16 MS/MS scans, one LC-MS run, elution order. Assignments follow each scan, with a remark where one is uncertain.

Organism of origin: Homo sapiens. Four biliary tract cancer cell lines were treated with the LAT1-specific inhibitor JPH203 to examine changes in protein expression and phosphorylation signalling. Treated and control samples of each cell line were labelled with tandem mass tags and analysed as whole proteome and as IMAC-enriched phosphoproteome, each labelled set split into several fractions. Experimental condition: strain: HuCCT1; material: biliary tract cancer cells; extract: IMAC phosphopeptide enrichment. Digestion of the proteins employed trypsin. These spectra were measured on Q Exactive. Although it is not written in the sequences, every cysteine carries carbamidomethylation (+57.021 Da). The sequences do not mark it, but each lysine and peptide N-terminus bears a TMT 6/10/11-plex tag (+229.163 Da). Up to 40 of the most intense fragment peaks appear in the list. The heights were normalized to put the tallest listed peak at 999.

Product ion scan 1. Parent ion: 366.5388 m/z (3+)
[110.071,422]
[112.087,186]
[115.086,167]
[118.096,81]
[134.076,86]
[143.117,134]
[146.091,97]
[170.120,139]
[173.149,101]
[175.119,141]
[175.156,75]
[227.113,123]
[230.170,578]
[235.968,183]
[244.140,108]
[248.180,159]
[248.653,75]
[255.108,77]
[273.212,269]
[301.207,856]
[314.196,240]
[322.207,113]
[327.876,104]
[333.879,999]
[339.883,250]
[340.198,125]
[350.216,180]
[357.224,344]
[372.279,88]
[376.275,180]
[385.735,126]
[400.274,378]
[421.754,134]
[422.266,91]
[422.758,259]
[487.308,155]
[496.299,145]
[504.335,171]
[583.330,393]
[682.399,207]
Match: AVSRLS(ph)R
Estimated confidence: 99%
Matched intensity: 50%
Order taken from the database: L5-S6
Fragment matches: precursor-H3PO4 3+ (333.879), b1 (301.207), whole tag (230.170), b2 (400.274), y3-H3PO4 (357.224), a1 (273.212), R-NH3 immonium (112.087), y6-H3PO4 2+ (350.216), b3 (487.308), y1 (175.119), b4 2+ (322.207), y2-H3PO4 (244.140), a2 (372.279)

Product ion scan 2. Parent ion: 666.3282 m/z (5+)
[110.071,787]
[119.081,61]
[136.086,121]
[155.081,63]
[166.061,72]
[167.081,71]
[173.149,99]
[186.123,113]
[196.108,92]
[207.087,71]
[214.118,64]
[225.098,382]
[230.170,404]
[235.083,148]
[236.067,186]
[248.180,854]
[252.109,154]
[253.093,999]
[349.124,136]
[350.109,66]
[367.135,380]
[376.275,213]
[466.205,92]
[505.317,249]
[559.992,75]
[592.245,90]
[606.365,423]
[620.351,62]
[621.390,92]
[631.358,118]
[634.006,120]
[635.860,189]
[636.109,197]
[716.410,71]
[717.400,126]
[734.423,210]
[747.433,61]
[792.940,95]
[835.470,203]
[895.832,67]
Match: DHNVGS(ph)PPKS(ph)PTHASPQHTQTEK
Estimated confidence: 20%
Not ruled out: DHNVGS(ph)PPKSPTHAS(ph)PQHTQTEK (20%); DHNVGS(ph)PPKSPT(ph)HASPQHTQTEK (5%); DHNVGSPPKS(ph)PTHAS(ph)PQHTQTEK (5%)
The site of the modification is ambiguous.
Fragment matches (first sequence): H immonium (110.071), y3 (606.365), whole tag (230.170), y2 (505.317), y1 (376.275), y4 (734.423), y5 (835.470), y4-NH3 (717.400), y4-H2O (716.410)

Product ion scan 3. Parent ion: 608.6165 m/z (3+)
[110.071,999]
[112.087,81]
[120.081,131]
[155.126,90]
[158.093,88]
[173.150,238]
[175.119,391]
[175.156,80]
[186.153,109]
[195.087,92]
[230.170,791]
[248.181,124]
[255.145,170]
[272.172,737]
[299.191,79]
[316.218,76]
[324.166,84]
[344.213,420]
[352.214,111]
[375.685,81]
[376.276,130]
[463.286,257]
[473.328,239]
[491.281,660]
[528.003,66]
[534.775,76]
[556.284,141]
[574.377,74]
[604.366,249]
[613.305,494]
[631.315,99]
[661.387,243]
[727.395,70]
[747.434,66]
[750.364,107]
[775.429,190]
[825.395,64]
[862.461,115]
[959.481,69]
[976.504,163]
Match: NFIGNSNHGSQS(ph)PR
Estimated confidence: 90%
Not ruled out: NFIGNSNHGS(ph)QSPR (10%)
The site of the modification is ambiguous.
Matched intensity: 80%
Protein's organism: Homo sapiens
Order taken from the database: H8-S12
Fragment matches (first sequence): H immonium (110.071), whole tag (230.170), y2 (272.172), b2 (491.281), y6-H3PO4 (613.305), b1 (344.213), y1 (175.119), a2 (463.286), b3 (604.366), b4 (661.387), b5 (775.429), y2-NH3 (255.145), b7 (976.504), y5-H3PO4 (556.284), F immonium (120.081), b6 (862.461), y7-H3PO4 (750.364), HG internal (195.087), y1-NH3 (158.093), R-NH3 immonium (112.087), y7-H3PO4 2+ (375.685), a1 (316.218), b7-NH3 (959.481), a5 (747.434)

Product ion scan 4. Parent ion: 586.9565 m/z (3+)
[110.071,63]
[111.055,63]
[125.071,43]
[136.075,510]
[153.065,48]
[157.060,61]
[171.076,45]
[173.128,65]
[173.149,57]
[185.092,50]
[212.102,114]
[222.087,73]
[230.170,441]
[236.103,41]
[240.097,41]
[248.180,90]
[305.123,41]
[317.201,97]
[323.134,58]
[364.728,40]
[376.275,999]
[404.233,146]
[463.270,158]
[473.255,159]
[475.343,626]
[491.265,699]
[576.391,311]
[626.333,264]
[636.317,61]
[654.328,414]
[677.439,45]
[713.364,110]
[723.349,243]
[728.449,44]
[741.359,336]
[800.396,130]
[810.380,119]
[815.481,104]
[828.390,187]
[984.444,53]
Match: SSSYSSSS(ph)TTVK
Estimated confidence: 60%
Not ruled out: SSSYSSS(ph)STTVK (35%)
The site of the modification is ambiguous.
Protein's organism: Homo sapiens
Fragment matches (first sequence): y1 (376.275), b3 (491.265), y2 (475.343), Y immonium (136.075), whole tag (230.170), b4 (654.328), b5 (741.359), y3 (576.391), a4 (626.333), b5-H2O (723.349), b6 (828.390), b3-H2O (473.255), a3 (463.270), b2 (404.233), a6 (800.396), b6-H2O (810.380), a5 (713.364), b1 (317.201), b4-H2O (636.317), b8-H3PO4 (984.444), y4 (677.439)

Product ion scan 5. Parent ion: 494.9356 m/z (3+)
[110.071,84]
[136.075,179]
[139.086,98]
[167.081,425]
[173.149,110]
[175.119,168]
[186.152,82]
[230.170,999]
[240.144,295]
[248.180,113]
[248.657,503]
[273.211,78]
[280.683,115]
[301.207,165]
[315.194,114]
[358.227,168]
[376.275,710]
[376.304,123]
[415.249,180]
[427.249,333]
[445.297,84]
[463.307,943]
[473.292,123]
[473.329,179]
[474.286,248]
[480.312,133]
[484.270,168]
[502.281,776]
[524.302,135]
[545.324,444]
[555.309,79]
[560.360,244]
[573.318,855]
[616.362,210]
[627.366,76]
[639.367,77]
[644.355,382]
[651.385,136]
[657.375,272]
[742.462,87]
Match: QS(ph)PPISTSK
Estimated confidence: 95%
Matched intensity: 33%
Protein's organism: Homo sapiens
Order taken from the database: S2-I5, S6-T7
Fragment matches: whole tag (230.170), y2 (463.307), y1 (376.275), b2-H3PO4 (427.249), b1 (358.227), y4 (651.385), b3-H3PO4 (524.302), y2-H2O (445.297)

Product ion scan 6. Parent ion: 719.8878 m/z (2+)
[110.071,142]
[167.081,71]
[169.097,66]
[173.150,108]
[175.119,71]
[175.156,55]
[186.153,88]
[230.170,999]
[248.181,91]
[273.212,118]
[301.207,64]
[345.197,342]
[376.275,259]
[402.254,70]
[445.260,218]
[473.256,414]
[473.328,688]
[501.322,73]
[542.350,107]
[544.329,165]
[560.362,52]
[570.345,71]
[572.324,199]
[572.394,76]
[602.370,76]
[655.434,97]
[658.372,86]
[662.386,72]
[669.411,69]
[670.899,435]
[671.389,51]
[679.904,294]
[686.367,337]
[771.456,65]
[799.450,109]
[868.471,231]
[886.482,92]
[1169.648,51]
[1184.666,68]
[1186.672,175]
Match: DQVNLS(ph)PK
Estimated confidence: 99%
Matched intensity: 69%
Protein's organism: Homo sapiens
Order taken from the database: none
Fragment matches: whole tag (230.170), y2 (473.328), precursor-H3PO4 2+ (670.899), b2 (473.256), b1 (345.197), b4 (686.367), y1 (376.275), b6-H3PO4 (868.471), a2 (445.260), b3 (572.324), a3 (544.329), b5 (799.450), y3-H3PO4 (542.350), y4-H3PO4 (655.434), a4 (658.372), a5 (771.456)

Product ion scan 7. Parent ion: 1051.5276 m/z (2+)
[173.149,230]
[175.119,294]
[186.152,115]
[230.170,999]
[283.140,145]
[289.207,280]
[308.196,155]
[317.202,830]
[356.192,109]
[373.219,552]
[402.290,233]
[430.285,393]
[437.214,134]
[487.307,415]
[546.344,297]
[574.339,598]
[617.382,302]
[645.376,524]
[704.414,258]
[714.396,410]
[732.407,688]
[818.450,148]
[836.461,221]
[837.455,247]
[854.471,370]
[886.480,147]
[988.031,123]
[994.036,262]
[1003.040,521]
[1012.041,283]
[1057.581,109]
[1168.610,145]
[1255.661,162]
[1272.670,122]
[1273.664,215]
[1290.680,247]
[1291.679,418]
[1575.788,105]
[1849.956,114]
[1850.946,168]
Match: SLGSASPGPGQPPLSS(ph)PTR
Estimated confidence: 85%
Not ruled out: SLGSASPGPGQPPLS(ph)SPTR (10%)
The site of the modification is ambiguous.
Matched intensity: 68%
Protein's organism: Homo sapiens
Order taken from the database: P7-G8, P9-Q11, P12-S16, P17-T18
Fragment matches (first sequence): whole tag (230.170), b1 (317.202), b6 (732.407), b4 (574.339), y3 (373.219), b5 (645.376), b3 (487.307), b6-H2O (714.396), b2 (430.285), a5 (617.382), a4 (546.344), y1 (175.119), a1 (289.207), a6 (704.414), a2 (402.290), y8-H3PO4 (836.461), PPL internal (308.196), b8 (886.480), b11 (1168.610), PGQ internal (283.140), PGPGQ internal (437.214), y13-H3PO4 (1272.670), y3-NH3 (356.192)

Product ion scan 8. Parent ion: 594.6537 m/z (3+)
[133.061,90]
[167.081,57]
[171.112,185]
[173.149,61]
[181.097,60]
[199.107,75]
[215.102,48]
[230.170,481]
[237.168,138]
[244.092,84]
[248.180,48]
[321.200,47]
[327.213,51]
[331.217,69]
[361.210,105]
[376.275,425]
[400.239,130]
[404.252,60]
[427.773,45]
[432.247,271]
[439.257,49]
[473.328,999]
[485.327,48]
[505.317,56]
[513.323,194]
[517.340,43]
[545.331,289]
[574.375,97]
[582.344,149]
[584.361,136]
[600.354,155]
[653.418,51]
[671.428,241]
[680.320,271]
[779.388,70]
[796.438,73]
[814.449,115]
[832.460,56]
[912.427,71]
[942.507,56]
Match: TS(ph)LSVDQAPTPK
Estimated confidence: 98%
Matched intensity: 71%
Protein's organism: Homo sapiens
Order taken from the database: S2-D6, Q7-A8
Fragment matches: y2 (473.328), whole tag (230.170), y1 (376.275), b4-H2O (680.320), y4 (671.428), b3-H3PO4 (513.323), PT-CO internal (171.112), b4-H3PO4 (600.354), y2 2+ (237.168), b2-H3PO4 (400.239), b6-H3PO4 (814.449), y3 (574.375), DQ internal (244.092), PT internal (199.107), b6 (912.427), b5-H2O (779.388), b1 (331.217), PT-H2O internal (181.097), b7-H3PO4 (942.507), y4-H2O (653.418), y4-H2O 2+ (327.213), VD internal (215.102)

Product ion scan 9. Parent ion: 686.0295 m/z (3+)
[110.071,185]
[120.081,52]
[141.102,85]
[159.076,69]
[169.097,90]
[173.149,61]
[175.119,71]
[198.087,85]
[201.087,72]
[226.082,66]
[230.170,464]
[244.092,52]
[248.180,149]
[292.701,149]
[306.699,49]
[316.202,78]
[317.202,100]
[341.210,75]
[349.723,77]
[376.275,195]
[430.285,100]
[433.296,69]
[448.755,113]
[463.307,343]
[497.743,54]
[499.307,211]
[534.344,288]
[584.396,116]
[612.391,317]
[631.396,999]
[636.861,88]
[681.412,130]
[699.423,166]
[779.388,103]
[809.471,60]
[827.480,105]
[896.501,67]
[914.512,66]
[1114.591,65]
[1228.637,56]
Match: SIS(ph)LSQSAENVPASK
Estimated confidence: 98%
Matched intensity: 71%
Protein's organism: Homo sapiens
Order taken from the database: S3-V11
Fragment matches: y4 (631.396), whole tag (230.170), y2 (463.307), b4-H3PO4 (612.391), y3 (534.344), b3-H3PO4 (499.307), y1 (376.275), b5-H3PO4 (699.423), b6-H3PO4 (827.480), b5-H2O (779.388), b1 (317.202), b2 (430.285), PA internal (169.097), PA-CO internal (141.102), y4 2+ (316.202), AE internal (201.087), SA internal (159.076), EN-H2O internal (226.082), b7-H3PO4 (914.512), b9-H3PO4 (1114.591), b10-H3PO4 (1228.637), EN internal (244.092)

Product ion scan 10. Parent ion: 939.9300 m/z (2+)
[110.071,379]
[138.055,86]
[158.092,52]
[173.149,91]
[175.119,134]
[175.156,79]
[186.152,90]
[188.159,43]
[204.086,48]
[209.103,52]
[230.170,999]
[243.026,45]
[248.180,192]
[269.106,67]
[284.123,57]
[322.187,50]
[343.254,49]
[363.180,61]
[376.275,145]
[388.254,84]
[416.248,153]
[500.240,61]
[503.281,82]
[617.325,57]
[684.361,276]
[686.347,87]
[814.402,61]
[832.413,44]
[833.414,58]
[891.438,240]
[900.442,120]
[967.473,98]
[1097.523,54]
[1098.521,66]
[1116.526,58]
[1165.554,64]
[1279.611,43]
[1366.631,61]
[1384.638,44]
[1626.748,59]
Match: WSNS(ph)QPADLAHMGR
Estimated confidence: 99%
Matched intensity: 61%
Protein's organism: Homo sapiens
Order taken from the database: S4-Q5, P6-D8, L9-A10, M12-G13
Fragment matches: whole tag (230.170), H immonium (110.071), y6 (684.361), b1 (416.248), y1 (175.119), y9 (967.473), b4-H3PO4 (686.347), a1 (388.254), b2 (503.281), b8-H3PO4 isotope (1098.521), b5-H3PO4 (814.402), y3 (363.180), y4 (500.240), PAD internal (284.123), b3 (617.325), b8-H3PO4 (1097.523), y1-NH3 (158.092), LAH internal (322.187)

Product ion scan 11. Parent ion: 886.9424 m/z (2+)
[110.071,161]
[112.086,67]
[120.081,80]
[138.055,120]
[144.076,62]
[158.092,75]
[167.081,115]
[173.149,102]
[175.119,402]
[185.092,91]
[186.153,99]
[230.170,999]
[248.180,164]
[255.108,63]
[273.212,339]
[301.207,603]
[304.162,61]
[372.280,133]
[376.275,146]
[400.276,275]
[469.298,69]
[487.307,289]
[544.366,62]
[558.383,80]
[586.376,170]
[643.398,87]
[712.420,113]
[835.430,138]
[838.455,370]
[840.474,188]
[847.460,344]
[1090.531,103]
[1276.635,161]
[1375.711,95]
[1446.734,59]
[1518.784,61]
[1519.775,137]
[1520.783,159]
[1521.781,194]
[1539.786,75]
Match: AVSVGS(ph)QPSVFTER
Estimated confidence: 98%
Matched intensity: 62%
Protein's organism: Homo sapiens
Order taken from the database: S6-Q7, P8-T12
Fragment matches: whole tag (230.170), b1 (301.207), y1 (175.119), a1 (273.212), b3 (487.307), b2 (400.276), b7-H3PO4 (840.474), b4 (586.376), y7 (835.430), a2 (372.280), PS-H2O internal (167.081), b6-H3PO4 (712.420), PS internal (185.092), b5 (643.398), a4 (558.383), F immonium (120.081), y1-NH3 (158.092), b3-H2O (469.298), R-NH3 immonium (112.086), y2 (304.162)

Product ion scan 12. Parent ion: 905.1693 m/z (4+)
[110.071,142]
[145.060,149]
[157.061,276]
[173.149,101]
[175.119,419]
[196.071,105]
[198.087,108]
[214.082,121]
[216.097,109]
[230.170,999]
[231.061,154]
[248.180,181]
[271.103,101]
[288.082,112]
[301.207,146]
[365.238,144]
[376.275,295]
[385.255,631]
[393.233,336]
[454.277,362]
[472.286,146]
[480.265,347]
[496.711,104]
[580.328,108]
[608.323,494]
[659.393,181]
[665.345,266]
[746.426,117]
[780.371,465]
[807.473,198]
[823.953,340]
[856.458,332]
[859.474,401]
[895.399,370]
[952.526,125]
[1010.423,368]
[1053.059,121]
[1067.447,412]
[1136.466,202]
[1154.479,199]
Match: YSQGDDDGSSSSGGSSVAGSQSTLFKDS(ph)PLR
Estimated confidence: 60%
Not ruled out: YSQGDDDGSSSSGGSSVAGSQS(ph)TLFKDSPLR (15%); YSQGDDDGSSSSGGSSVAGS(ph)QSTLFKDSPLR (15%); YSQGDDDGSSSSGGSSVAGSQST(ph)LFKDSPLR (10%)
The site of the modification is ambiguous.
Protein's organism: Homo sapiens
Fragment matches (first sequence): whole tag (230.170), y3 (385.255), b3 (608.323), b5 (780.371), y1 (175.119), b8 (1067.447), y14-H3PO4 2+ (859.474), b6 (895.399), b7 (1010.423), y4-H3PO4 (454.277), b2 (480.265), y13-H3PO4 2+ (823.953), b1 (393.233), b4 (665.345), b9-H2O (1136.466), b9 (1154.479), DD internal (231.061), GS internal (145.060), a1 (365.238), y16-H3PO4 2+ (952.526), y19-H3PO4 2+ (1053.059), GDD internal (288.082), SQ internal (216.097), SQ-H2O internal (198.087), a3 (580.328)

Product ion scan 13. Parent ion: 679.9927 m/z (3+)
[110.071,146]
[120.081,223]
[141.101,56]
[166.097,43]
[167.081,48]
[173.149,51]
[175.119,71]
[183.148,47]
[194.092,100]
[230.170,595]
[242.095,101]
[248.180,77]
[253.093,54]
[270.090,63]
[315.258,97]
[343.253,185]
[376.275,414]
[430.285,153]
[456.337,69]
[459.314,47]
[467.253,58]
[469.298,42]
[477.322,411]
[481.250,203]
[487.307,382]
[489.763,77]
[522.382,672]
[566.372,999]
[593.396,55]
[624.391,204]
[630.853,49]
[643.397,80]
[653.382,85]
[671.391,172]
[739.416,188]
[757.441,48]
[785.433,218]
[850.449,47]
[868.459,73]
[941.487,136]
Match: LSGPSNS(ph)SMEDFTK
Estimated confidence: 55%
Not ruled out: LSGPSNSS(ph)MEDFTK (45%)
The site of the modification is ambiguous.
Protein's organism: Homo sapiens
Fragment matches (first sequence): whole tag (230.170), y1 (376.275), y2 (477.322), b3 (487.307), F immonium (120.081), b6 (785.433), y3 (624.391), y4 (739.416), b1 (343.253), b5 (671.391), b2 (430.285), b8-H3PO4 (941.487), a1 (315.258), b5-H2O (653.382), a5 (643.397), y5 (868.459), a6 (757.441), a3 (459.314), y5-H2O (850.449), b3-H2O (469.298)

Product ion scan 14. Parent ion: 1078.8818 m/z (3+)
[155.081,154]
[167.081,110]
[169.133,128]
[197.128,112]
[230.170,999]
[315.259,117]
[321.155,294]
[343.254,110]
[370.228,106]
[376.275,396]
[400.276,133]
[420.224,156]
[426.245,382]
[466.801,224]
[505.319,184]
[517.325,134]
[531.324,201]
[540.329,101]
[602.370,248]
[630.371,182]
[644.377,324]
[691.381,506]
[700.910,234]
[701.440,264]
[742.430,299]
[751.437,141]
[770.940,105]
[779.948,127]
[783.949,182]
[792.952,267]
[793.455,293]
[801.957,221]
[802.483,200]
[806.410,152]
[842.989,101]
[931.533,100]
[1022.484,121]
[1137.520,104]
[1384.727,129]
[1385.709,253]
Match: LYKS(ph)EPELTTVAEVDESNGEEK
Estimated confidence: 90%
Matched intensity: 42%
Protein's organism: Homo sapiens
Order taken from the database: Y2-E7, L8-N18, G19-E20
Fragment matches: whole tag (230.170), y4 (691.381), y1 (376.275), b7 (1385.709), b8-H3PO4 2+ (700.910), b4-H3PO4 2+ (466.801), b10-H3PO4 2+ (801.957), b5-H3PO4 2+ (531.324), y2 (505.319), b9-H3PO4 2+ (751.437), a1 (315.259), b1 (343.254)

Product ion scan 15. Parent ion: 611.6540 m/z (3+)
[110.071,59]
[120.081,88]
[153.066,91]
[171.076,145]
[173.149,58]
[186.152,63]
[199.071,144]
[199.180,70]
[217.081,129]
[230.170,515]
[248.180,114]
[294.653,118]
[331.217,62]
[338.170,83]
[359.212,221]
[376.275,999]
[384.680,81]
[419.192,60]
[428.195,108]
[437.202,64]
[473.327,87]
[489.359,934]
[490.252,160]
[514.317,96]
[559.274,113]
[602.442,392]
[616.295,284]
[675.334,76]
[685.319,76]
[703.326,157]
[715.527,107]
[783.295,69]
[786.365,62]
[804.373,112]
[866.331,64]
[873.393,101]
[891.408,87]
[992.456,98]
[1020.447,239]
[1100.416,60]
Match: EMS(ph)GSTSELLIK
Estimated confidence: 85%
Not ruled out: EMSGS(ph)TSELLIK (10%)
The site of the modification is ambiguous.
Matched intensity: 72%
Protein's organism: Homo sapiens
Order taken from the database: S3-E8
Fragment matches (first sequence): y1 (376.275), y2 (489.359), whole tag (230.170), y3 (602.442), b4-H3PO4 (616.295), b8-H3PO4 (1020.447), b1 (359.212), b2 (490.252), b5-H3PO4 (703.326), SE-H2O internal (199.071), SE internal (217.081), b3-H3PO4 (559.274), b6-H3PO4 (804.373), y4 (715.527), b7-H3PO4 (891.408), b5-H2O (783.295), a1 (331.217), b8-H2O (1100.416)

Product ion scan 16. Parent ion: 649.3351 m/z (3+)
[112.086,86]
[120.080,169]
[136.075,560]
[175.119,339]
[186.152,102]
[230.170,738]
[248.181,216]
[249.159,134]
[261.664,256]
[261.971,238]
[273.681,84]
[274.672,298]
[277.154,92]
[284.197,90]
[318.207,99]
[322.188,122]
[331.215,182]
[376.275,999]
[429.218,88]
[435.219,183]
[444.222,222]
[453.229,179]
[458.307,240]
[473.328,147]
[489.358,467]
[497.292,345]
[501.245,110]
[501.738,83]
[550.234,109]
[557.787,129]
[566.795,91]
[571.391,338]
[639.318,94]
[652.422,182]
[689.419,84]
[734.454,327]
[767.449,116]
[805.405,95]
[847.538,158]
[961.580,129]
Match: RTSS(ph)EDNLYLAVLR
Estimated confidence: 65%
Not ruled out: RTS(ph)SEDNLYLAVLR (20%); RT(ph)SSEDNLYLAVLR (15%)
The site of the modification is ambiguous.
Protein's organism: Homo sapiens
Fragment matches (first sequence): whole tag (230.170), Y immonium (136.075), y1 (175.119), y5 (571.391), y6 (734.454), y4 (458.307), b6-H3PO4 2+ (444.222), y7 (847.538), b8-H3PO4 2+ (557.787), y8 (961.580), b4-H3PO4 2+ (322.188), b7-H3PO4 2+ (501.245), b7 2+ (550.234), b9-H3PO4 2+ (639.318), LAV internal (284.197), R-NH3 immonium (112.086)